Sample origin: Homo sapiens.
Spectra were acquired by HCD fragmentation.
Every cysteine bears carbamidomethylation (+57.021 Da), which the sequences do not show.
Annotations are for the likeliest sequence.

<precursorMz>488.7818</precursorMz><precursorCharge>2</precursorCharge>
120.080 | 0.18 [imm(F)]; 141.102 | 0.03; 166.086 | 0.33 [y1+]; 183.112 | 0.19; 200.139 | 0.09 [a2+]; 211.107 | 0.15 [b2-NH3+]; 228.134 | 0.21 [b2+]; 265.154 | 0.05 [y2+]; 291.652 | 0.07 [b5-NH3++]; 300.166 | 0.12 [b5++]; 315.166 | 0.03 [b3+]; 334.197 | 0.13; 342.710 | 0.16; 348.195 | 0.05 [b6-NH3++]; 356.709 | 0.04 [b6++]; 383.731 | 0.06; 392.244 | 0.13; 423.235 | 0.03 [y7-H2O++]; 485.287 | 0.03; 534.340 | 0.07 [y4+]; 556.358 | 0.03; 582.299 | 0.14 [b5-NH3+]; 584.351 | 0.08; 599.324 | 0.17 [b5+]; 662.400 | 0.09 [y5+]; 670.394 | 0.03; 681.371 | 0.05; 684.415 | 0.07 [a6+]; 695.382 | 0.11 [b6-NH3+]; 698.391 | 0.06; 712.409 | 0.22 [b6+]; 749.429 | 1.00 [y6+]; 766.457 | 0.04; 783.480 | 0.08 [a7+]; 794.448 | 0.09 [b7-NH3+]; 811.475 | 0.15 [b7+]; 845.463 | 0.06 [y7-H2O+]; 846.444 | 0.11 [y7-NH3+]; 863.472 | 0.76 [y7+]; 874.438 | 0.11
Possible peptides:
  LNSQRLVF	almost certain
PTMs: none | Calculated mass: 975.5502 Da | Precursor mass error: -1.1 ppm | Share of listed intensity explained: 80% | Bonds covered: 7 of 7 | Protein: Plasma serine protease inhibitor (SERPINA5, P05154) | Location: 377-384 | Organism: Homo sapiens | Measured neutral mass: 975.549 Da | Stretches of unproven order: none